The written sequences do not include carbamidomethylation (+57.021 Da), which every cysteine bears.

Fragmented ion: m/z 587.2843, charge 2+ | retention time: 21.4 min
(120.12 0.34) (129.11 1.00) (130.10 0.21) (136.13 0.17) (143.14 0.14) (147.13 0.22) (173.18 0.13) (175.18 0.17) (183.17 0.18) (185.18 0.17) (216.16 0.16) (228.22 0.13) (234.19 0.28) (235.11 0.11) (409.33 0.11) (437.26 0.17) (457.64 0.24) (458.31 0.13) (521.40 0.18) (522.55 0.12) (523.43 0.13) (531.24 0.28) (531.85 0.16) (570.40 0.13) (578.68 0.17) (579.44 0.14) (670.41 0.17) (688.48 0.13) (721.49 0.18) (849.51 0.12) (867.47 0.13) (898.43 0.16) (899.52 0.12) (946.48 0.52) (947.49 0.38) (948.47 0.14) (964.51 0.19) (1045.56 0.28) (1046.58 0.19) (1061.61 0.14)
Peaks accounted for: y1 = 147.13 | y2 = 234.19 | y5 = 670.41 | y7 = 946.48 | y8 = 1045.56 | y8++ = 523.43 | b2 = 228.22 | y1-H2O = 129.11 | y2-H2O = 216.16 | immonium F = 120.12 | y7 M+1 = 947.49 | y8 M+1 = 1046.58
Putative IDs:
1. KVFECFESK - very high
Modifications: only the fixed ones | Calculated monoisotopic mass: 1172.5536 Da | Precursor error: +0.4 ppm | Matched intensity: 46% | Bond coverage: 5 of 8 | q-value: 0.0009 | Measured neutral mass: 1172.554 Da

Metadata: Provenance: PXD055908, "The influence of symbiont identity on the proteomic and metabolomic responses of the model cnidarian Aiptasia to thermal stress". This sample is of Exaiptasia diaphana origin. Recorded for this sample: material: host tissue fraction (symbionts removed). Cleavage enzyme: trypsin. Instrument: Orbitrap Fusion Lumos, HCD. Fragment m/z values are accurate only to about 0.5.